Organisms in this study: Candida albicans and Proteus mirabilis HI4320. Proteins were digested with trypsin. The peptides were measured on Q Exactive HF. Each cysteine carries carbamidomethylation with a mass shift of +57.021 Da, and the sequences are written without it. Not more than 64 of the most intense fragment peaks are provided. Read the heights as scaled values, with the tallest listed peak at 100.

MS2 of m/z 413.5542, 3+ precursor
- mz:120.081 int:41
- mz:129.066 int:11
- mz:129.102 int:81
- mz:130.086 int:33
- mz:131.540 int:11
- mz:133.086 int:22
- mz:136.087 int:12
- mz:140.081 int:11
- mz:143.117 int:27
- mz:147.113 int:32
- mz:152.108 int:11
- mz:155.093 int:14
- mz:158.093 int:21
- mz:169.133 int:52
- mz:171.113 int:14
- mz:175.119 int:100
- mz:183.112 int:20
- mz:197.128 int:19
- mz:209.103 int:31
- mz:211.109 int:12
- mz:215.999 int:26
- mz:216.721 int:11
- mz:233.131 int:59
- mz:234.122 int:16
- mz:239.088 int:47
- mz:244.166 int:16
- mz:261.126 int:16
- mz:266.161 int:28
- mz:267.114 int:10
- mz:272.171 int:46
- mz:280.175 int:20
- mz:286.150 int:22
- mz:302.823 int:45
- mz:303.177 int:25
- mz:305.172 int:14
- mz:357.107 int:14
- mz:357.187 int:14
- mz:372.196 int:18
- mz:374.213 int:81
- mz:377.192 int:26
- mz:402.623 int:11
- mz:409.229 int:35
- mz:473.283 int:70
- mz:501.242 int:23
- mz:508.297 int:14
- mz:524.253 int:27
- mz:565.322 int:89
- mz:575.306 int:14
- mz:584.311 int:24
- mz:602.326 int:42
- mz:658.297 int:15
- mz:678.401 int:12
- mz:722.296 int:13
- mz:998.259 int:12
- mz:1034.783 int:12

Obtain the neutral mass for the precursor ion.
The m/z less the proton mass (1.00728), all multiplied by 3, is 1237.641 Da.

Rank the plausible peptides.
HKEEIEVAQR
Certainty: 99%
Other contenders: -

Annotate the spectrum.
m/z 158.093: y_1-NH3
m/z 175.119: y_1
m/z 266.161: b_2
m/z 286.150: y_2-NH3
m/z 303.177: y_2
m/z 357.187: y_3-NH3
m/z 374.213: y_3
m/z 377.192: b_3-H2O
m/z 473.283: y_4
m/z 584.311: y_5-H2O
m/z 602.326: y_5
Likely co-fragmented peptide: M(ox)IGVHPR, 2+, precursor 413.22. Ions: b_2 261.126, y_2 272.171, y_3 409.229, y_4 508.297, y_5 565.322, y_6 678.401